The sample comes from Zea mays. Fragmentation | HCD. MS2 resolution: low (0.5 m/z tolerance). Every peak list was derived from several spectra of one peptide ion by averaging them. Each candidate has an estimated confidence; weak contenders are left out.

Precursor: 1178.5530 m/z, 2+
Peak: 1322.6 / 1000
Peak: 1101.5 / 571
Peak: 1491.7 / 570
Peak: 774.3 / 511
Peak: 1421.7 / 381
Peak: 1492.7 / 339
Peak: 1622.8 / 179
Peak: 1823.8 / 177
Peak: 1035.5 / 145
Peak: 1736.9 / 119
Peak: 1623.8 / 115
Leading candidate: AGGTVFSNMAVGYNNVDVEAANR
Est. probability: 0.90
Other candidates: nothing close
Modifications: none | Chemical formula: C99H154N30O35S | Share of listed intensity explained: 66% | Order not fixed by the main ion series: A1-F6, A10-V11, G12-Y13, N14-V16, D17-R23
Fragment ions: 1101.5 is y10; 1491.7 is y14; 774.3 is y7; 1492.7 is y14 13C; 1622.8 is y15; 1823.8 is y17; 1035.5 is b11; 1736.9 is y16; 1623.8 is y15 13C